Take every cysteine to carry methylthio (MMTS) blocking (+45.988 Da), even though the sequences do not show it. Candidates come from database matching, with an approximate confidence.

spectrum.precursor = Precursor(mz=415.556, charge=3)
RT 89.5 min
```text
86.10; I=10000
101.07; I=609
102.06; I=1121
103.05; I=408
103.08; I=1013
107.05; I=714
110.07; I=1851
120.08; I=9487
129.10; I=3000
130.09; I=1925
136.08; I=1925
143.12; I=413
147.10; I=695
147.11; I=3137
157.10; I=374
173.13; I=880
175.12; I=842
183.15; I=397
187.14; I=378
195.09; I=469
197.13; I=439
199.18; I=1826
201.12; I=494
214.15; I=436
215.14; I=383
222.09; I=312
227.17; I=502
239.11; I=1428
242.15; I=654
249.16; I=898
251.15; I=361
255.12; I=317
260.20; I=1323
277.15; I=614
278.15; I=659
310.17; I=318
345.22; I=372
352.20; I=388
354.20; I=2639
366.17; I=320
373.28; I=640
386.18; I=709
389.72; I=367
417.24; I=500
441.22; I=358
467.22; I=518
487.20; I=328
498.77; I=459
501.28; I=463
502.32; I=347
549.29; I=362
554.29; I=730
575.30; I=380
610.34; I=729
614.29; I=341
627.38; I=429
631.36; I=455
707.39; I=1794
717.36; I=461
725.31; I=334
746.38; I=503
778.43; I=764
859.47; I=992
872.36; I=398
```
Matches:
1. FTHLDEEILK | 0.99
Mods: none
Molecular formula: C57H89N13O18
Monoisotopic mass: 1243.6449 Da
Bonds covered: 9 of 9
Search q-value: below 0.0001
Source protein: Ubiquitin carboxyl-terminal hydrolase 1 (UBP1, P25037)
Location: 86-95
What each peak is: 147.11 y1 +K, 260.20 y2 +L, 373.28 y3 +I, 187.14 y3^2, 502.32 y4 +E, 631.36 y5 +E, 746.38 y6 +D, 859.47 y7 +L, 498.77 y8^2 +H, 549.29 y9^2 +T, 386.18 b3 +FTH, 614.29 b5 +LD, 872.36 b7 +EE, 129.10 y1-18, 130.09 y1-17, 199.18 int(IL-28), 227.17 int(IL), 239.11 int(TH), 251.15 int(HL), 352.20 int(THL), 366.17 int(HLD), 467.22 int(THLD), 487.20 int(LDEE), 86.10 L/I immonium, 102.06 E immonium, 110.07 H immonium, 120.08 F immonium

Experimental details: The sample analysed here came from Saccharomyces cerevisiae. Protein cleavage by trypsin. Source instrument: Q Exactive.